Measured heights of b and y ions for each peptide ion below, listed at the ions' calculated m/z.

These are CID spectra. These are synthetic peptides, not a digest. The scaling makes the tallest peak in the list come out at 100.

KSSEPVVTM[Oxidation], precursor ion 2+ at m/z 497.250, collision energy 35
mz 166.053 intensity 23 y1
mz 216.134 intensity 1 b2
mz 265.134 intensity 2 b5^2
mz 267.101 intensity 69 y2
mz 366.169 intensity 18 y3
mz 414.727 intensity 17 b8^2
mz 432.209 intensity 36 b4
mz 465.238 intensity 50 y4
mz 529.262 intensity 2 b5
mz 562.291 intensity 33 y5
mz 628.330 intensity 22 b6
mz 691.333 intensity 1 y6
mz 727.398 intensity 100 b7
mz 828.446 intensity 38 b8

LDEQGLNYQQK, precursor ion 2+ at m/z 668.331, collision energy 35
mz 229.118 intensity 8 b2
mz 275.171 intensity 7 y2
mz 358.161 intensity 10 b3
mz 403.230 intensity 14 y3
mz 486.219 intensity 17 b4
mz 489.754 intensity 6 y8^2
mz 543.241 intensity 9 b5
mz 554.275 intensity 23 y9^2
mz 566.293 intensity 47 y4
mz 611.789 intensity 8 y10^2
mz 656.325 intensity 20 b6
mz 680.336 intensity 80 y5
mz 770.368 intensity 15 b7
mz 793.420 intensity 20 y6
mz 850.442 intensity 100 y7
mz 933.431 intensity 13 b8
mz 978.500 intensity 23 y8
mz 1061.490 intensity 11 b9
mz 1107.543 intensity 8 y9
mz 1189.548 intensity 12 b10
mz 1222.570 intensity 3 y10

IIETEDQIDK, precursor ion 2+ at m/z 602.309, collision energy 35
mz 227.175 intensity 22 b2
mz 262.140 intensity 12 y2
mz 356.218 intensity 8 b3
mz 375.224 intensity 5 y3
mz 424.703 intensity 3 y7^2
mz 457.266 intensity 8 b4
mz 489.225 intensity 7 y8^2
mz 503.282 intensity 5 y4
mz 545.767 intensity 5 y9^2
mz 586.308 intensity 5 b5
mz 618.309 intensity 10 y5
mz 701.335 intensity 3 b6
mz 747.352 intensity 16 y6
mz 829.394 intensity 4 b7
mz 848.400 intensity 31 y7
mz 942.478 intensity 7 b8
mz 977.442 intensity 100 y8
mz 1057.505 intensity 5 b9
mz 1090.526 intensity 4 y9

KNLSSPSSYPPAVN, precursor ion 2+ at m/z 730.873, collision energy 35
mz 232.129 intensity 2 y2
mz 356.229 intensity 1 b3
mz 400.219 intensity 5 y4
mz 443.261 intensity 3 b4
mz 497.272 intensity 89 y5
mz 530.293 intensity 14 b5
mz 531.267 intensity 4 b10^2
mz 615.312 intensity 10 b12^2
mz 660.335 intensity 8 y6
mz 664.846 intensity 65 b13^2
mz 714.378 intensity 6 b7
mz 801.410 intensity 8 b8
mz 931.452 intensity 18 y9
mz 964.473 intensity 100 b9
mz 1018.484 intensity 5 y10
mz 1061.526 intensity 6 b10
mz 1105.516 intensity 2 y11
mz 1218.600 intensity 1 y12
mz 1229.616 intensity 10 b12
mz 1328.684 intensity 3 b13

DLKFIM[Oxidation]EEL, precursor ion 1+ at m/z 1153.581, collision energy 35
mz 357.213 intensity 3 b3
mz 390.187 intensity 4 y3
mz 504.282 intensity 29 b4
mz 537.222 intensity 18 y4
mz 617.366 intensity 61 b5
mz 650.307 intensity 9 y5
mz 764.401 intensity 23 b6
mz 797.375 intensity 16 y6
mz 893.444 intensity 44 b7
mz 925.470 intensity 48 y7
mz 1022.486 intensity 92 b8
mz 1038.554 intensity 100 y8

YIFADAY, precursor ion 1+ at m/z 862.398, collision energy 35
mz 277.155 intensity 1 b2
mz 368.145 intensity 6 y3
mz 424.223 intensity 3 b3
mz 439.182 intensity 9 y4
mz 495.260 intensity 4 b4
mz 586.251 intensity 7 y5
mz 610.287 intensity 12 b5
mz 681.324 intensity 100 b6
mz 699.335 intensity 9 y6

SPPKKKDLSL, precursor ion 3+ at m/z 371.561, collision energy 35
mz 132.102 intensity 5 y1
mz 185.092 intensity 10 b2
mz 219.134 intensity 2 y2
mz 391.232 intensity 1 b7^2
mz 447.774 intensity 6 b8^2
mz 464.795 intensity 100 y8^2
mz 491.290 intensity 26 b9^2
mz 513.321 intensity 15 y9^2

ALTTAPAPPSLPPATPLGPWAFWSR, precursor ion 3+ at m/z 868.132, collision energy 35
mz 448.230 intensity 2 y3
mz 458.261 intensity 2 b5
mz 475.238 intensity 3 y7^2
mz 503.748 intensity 1 y8^2
mz 595.299 intensity 4 y4
mz 608.817 intensity 28 y10^2
mz 659.341 intensity 6 y11^2
mz 666.336 intensity 7 y5
mz 723.404 intensity 2 b8
mz 743.385 intensity 2 y13^2
mz 791.912 intensity 100 y14^2
mz 820.456 intensity 2 b9
mz 848.454 intensity 2 y15^2
mz 852.415 intensity 2 y6
mz 940.496 intensity 2 y17^2
mz 949.468 intensity 10 y7
mz 989.023 intensity 14 y18^2
mz 1006.489 intensity 11 y8
mz 1020.572 intensity 14 b11
mz 1073.068 intensity 18 y20^2
mz 1108.586 intensity 1 y21^2
mz 1216.626 intensity 23 y10
mz 1285.715 intensity 1 b14
mz 1317.674 intensity 3 y11
mz 1386.763 intensity 4 b15
mz 1388.711 intensity 1 y12
mz 1485.764 intensity 3 y13
mz 1582.817 intensity 2 y14

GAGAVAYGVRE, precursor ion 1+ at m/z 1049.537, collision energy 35
mz 304.162 intensity 4 y2
mz 356.193 intensity 4 b5
mz 403.230 intensity 6 y3
mz 427.230 intensity 7 b6
mz 460.251 intensity 10 y4
mz 590.293 intensity 10 b7
mz 623.315 intensity 14 y5
mz 647.315 intensity 11 b8
mz 694.352 intensity 17 y6
mz 746.383 intensity 11 b9
mz 793.420 intensity 9 y7
mz 864.457 intensity 10 y8
mz 902.484 intensity 100 b10
mz 921.479 intensity 41 y9
mz 992.516 intensity 5 y10